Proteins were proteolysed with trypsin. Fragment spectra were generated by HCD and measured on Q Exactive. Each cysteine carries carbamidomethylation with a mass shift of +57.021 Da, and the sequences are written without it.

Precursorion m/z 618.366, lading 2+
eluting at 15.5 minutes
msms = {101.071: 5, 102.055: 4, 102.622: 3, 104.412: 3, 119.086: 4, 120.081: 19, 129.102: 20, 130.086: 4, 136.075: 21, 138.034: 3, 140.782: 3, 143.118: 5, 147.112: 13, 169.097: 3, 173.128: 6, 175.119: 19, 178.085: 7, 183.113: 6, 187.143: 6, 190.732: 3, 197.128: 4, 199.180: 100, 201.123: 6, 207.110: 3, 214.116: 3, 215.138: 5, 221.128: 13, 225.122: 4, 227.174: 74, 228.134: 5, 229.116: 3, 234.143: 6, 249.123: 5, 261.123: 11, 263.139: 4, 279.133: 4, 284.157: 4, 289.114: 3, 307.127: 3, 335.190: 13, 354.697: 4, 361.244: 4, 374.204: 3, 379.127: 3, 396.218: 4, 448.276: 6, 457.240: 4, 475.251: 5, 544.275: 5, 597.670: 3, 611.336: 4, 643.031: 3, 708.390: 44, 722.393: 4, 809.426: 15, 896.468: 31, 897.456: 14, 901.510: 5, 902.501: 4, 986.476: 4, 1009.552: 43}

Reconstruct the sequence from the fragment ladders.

Since the precursor at m/z 618.366 has charge 2+, its neutral mass is 1234.717 Da.

We read the y series from the C-terminus, starting from water plus a proton (19.018):
y1 147.112: +128.094 = K
y2 234.143: +87.031 = S
y3 335.190: +101.047 = T
y4 448.276: +113.086 = L/I
y5 611.336: +163.060 = Y
y6 708.390: +97.054 = P
y8 896.468: +188.078 = possibly G + M, or S + T
y9 1009.552: +113.084 = L/I
From the last y ion up to MH+: 226.17 = maybe L/I + L/I

These steps get as far as {226.17}L{188.078}PYLTSK, leaving the gaps open. L = Leu or Ile.

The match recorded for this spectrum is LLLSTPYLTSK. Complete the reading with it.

LL weighs 226.168, for the gap of 226.17.
ST weighs 188.080, for the gap of 188.078.
Calculated mass 1234.717 Da; observed 1234.717 Da.

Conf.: very high
Fragment assignments:
- y1, 147.112
- y2, 234.143
- y3, 335.190
- y4, 448.276
- y5, 611.336
- y6, 708.390
- y6(2+), 354.697
- y8, 896.468
- y9, 1009.552
- b2, 227.174
- y1-H2O, 129.102
- y1-NH3, 130.086
- y7-H2O(2+), 396.218
- a2, 199.180
- int. LS-CO, 173.128
- int. LS-H2O, 183.113
- int. LT-CO, 187.143
- int. LT-H2O, 197.128
- int. LS, 201.123
- int. LT, 215.138
- int. PY, 261.123
- int. PYL, 374.204
- int. TPYL, 475.251
- imm(Y), 136.075